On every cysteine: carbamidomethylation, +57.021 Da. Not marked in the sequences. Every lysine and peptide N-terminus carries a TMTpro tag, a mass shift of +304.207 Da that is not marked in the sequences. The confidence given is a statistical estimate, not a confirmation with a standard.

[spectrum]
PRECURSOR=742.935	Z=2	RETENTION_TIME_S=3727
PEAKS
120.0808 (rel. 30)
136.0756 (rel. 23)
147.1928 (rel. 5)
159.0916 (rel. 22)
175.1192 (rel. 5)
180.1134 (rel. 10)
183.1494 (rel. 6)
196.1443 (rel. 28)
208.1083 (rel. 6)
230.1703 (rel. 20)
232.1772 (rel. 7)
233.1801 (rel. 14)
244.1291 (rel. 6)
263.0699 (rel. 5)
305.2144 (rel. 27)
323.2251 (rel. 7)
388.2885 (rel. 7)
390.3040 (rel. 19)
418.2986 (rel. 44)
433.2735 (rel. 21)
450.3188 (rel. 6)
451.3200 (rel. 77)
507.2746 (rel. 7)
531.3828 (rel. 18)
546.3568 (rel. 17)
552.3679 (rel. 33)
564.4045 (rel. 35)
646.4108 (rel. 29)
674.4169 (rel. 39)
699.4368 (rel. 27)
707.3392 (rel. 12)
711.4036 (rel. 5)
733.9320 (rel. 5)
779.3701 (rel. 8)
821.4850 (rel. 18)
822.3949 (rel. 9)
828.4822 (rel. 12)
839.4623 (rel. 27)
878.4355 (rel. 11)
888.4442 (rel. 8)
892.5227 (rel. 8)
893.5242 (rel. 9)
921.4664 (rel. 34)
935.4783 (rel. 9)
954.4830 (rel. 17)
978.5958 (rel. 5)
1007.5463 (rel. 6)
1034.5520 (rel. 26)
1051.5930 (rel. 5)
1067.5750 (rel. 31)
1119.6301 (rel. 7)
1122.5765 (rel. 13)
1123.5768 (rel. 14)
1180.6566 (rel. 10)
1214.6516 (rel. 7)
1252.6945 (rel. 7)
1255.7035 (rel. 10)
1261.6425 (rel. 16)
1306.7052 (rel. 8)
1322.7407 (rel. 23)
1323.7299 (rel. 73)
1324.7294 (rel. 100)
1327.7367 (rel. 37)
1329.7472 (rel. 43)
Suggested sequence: ILDCDLK (0.95)
Mods: only the fixed ones
Formula: C53[13C]14H115N11[15N]4O19S
Theoretical neutral mass: 1483.8565 Da
Share of listed intensity explained: 31%
Backbone bonds with an ion: 5 of 6
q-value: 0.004
Protein's organism: Mus musculus
Observed mass: 1483.855 Da
Termini: one end was not made by the enzyme
Stretches of unproven order: C4-D5
Explained peaks:
451.3200	y1+
418.2986	b1+
564.4045	y2+
921.4664	b5+
1067.5750	y6+
646.4108	b3+
305.2144	intact tag
839.4623	y4+
1034.5520	b6+
390.3040	a1+
531.3828	b2+
954.4830	y5+
733.9320	p-H2O++

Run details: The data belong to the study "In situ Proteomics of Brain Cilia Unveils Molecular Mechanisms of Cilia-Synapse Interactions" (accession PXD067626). The sample derives from Mus musculus. Sample conditions: extract: streptavidin-enriched biotinylated proteins; fraction: fraction 5. Proteolysis: trypsin. The data were collected using HCD fragmentation.